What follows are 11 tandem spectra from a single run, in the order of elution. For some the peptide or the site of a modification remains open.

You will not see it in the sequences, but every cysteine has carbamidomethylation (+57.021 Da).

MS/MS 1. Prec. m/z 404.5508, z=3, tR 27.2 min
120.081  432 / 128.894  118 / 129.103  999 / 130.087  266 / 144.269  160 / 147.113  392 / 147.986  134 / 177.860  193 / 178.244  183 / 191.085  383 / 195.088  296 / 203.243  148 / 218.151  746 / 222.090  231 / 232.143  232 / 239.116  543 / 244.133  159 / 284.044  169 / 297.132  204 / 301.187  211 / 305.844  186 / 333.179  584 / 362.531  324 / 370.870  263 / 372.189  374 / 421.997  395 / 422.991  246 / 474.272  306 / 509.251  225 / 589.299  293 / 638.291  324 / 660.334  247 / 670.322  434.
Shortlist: unknown
Measured neutral mass: 1210.631 Da

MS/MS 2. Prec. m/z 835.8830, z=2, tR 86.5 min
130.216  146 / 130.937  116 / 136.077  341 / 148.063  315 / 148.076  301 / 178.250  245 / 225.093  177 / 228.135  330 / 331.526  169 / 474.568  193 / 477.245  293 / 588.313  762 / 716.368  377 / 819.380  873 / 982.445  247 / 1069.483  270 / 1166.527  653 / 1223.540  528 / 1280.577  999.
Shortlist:
  NLYHIQCFKCCK, 0.50
Measured neutral mass: 1669.751 Da
Explained peaks: 1280.577 [y9]; 228.135 [b2]; 136.077 [imm Y]

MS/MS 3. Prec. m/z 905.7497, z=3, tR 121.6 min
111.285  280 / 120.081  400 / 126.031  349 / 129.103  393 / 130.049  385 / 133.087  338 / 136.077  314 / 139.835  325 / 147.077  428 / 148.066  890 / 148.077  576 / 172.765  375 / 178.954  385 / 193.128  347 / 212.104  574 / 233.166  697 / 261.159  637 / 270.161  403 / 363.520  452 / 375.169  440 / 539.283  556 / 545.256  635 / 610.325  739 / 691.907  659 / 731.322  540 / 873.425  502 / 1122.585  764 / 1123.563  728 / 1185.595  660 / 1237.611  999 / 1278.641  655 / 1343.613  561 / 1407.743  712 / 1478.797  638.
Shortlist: no confident match
Measured neutral mass: 2714.227 Da

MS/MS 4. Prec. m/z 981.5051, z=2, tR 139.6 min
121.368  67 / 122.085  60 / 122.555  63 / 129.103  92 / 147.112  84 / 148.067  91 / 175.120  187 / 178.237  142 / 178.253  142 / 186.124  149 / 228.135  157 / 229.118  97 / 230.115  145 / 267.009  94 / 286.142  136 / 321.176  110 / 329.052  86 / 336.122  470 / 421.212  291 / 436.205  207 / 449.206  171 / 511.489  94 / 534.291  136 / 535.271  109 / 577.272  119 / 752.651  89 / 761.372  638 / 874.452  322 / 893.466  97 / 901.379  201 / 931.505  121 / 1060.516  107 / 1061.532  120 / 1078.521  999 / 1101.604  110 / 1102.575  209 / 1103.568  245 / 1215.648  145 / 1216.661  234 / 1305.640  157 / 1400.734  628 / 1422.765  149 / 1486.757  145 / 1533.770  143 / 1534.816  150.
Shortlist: not identified
Measured neutral mass: 1960.996 Da

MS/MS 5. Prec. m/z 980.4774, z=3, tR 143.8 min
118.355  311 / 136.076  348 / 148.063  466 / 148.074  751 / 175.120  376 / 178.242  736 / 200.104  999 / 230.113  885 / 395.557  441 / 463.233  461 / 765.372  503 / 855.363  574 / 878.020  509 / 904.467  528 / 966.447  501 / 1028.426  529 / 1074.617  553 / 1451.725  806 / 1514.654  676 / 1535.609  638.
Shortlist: no peptide assigned
Measured neutral mass: 2938.410 Da

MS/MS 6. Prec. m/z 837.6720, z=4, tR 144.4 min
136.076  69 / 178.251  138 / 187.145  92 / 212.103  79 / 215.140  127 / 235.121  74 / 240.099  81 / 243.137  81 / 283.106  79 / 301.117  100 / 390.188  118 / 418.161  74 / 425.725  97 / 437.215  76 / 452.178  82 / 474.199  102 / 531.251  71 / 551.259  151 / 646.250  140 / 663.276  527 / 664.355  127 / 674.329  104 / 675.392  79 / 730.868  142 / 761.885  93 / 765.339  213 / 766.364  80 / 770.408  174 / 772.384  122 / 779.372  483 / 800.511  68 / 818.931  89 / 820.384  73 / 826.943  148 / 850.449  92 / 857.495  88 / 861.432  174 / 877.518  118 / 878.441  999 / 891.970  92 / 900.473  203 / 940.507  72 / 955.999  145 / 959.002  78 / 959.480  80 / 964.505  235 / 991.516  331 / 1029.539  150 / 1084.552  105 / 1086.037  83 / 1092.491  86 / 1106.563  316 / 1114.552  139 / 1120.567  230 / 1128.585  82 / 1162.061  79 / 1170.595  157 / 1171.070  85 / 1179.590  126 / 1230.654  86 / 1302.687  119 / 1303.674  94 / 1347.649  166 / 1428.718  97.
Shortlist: none found
Measured neutral mass: 3346.659 Da

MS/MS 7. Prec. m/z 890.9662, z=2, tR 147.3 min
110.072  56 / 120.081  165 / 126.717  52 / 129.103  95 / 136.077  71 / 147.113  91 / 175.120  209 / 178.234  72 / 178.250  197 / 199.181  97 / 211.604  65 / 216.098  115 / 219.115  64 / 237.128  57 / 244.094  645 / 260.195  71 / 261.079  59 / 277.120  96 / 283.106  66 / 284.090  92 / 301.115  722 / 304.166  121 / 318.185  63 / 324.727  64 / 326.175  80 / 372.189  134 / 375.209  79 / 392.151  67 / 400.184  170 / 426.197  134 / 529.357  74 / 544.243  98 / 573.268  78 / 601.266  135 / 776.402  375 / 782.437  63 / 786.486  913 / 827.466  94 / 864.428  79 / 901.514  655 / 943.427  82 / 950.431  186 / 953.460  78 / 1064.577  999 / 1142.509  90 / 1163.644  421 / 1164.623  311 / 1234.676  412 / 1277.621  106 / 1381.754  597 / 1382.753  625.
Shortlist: none found
Measured neutral mass: 1779.918 Da

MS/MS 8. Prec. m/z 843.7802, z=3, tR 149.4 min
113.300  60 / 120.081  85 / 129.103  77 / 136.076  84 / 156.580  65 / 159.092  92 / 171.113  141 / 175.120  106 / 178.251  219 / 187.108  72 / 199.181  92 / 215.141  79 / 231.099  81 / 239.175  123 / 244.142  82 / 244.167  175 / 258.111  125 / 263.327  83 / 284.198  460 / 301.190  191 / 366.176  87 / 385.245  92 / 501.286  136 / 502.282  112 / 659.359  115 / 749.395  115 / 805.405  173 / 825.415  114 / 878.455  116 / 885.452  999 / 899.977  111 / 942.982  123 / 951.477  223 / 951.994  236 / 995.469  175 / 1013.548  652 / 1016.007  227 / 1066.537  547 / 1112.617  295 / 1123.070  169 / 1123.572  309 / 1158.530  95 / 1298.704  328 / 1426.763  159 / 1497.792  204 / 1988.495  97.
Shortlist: unassigned
Measured neutral mass: 2528.319 Da
Several fragments fit a peptide of similar m/z: LGILTEEQFAQWVKPENMLGPK [z=3] - 171.113 [b2]; 244.167 [y2]; 284.198 [b3]; 301.190 [y3]; 659.359 [y6]; 885.452 [y8]; 1013.548 [y9]; 1112.617 [y10]; 1497.792 [y13]

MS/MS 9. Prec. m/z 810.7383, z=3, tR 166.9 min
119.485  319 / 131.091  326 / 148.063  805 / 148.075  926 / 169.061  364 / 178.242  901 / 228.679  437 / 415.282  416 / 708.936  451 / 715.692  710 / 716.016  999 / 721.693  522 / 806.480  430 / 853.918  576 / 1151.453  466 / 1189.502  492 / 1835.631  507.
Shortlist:
  FKM[Oxidation]TISTEIDEERTLCVVSR, 0.45
Measured neutral mass: 2429.193 Da
Explained peaks: 853.918 [y14²⁺]

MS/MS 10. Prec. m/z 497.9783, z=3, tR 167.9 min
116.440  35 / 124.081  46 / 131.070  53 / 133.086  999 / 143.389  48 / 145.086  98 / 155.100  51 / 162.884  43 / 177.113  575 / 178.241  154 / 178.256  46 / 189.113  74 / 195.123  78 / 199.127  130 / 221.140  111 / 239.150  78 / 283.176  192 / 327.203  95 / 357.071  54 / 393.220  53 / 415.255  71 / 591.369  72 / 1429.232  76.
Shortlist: unassigned
Measured neutral mass: 1490.913 Da

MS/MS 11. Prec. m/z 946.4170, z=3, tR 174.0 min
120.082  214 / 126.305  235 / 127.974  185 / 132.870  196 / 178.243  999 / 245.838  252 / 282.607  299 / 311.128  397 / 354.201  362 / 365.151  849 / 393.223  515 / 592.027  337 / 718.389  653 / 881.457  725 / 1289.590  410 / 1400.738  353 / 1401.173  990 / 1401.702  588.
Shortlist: unassigned
Measured neutral mass: 2836.229 Da

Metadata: This sample is of Caenorhabditis elegans origin. The sample: material: whole body; genotype: wild type; treatment: Pseudomonas lurida MYb11; time: 12 h post L4 (young adult); medium: peptone-free medium plates. Enzyme: trypsin. The peptide ions were fragmented by HCD; the mass spectrometer was Orbitrap Fusion Lumos.